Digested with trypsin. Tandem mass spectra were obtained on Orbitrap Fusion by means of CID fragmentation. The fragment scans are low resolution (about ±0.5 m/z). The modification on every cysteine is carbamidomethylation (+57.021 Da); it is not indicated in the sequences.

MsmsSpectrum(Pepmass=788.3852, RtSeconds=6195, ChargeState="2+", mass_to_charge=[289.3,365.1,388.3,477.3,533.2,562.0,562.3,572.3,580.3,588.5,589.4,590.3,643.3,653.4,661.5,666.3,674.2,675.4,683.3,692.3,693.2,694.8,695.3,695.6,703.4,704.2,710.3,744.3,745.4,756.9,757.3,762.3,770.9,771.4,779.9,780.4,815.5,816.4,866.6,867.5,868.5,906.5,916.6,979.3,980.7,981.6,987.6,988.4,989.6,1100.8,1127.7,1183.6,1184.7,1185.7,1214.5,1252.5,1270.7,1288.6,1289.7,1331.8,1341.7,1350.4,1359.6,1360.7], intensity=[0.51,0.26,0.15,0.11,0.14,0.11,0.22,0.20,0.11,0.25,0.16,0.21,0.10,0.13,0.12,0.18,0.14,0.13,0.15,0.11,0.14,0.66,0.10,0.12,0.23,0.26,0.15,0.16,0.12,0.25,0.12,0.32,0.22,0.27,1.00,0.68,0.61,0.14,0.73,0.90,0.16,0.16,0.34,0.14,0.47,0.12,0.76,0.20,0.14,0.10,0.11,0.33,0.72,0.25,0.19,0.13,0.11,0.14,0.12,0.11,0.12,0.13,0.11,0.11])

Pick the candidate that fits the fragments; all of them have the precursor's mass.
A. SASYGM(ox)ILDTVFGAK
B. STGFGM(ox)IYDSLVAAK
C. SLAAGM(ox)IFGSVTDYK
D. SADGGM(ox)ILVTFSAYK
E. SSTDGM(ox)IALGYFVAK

Chosen: B (STGFGM(ox)IYDSLVAAK). b and y ions that find a matching peak: 1 for A, 11 for B, 2 for C, 2 for D and 3 for E.

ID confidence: confident, 99%
Fragment assignments:
y3 289.3
y4 388.3
y6 588.5
y13^2 694.8
y7 703.4
b7 710.3
precursor-H2O^2 779.9
y8 866.6
y11 1183.6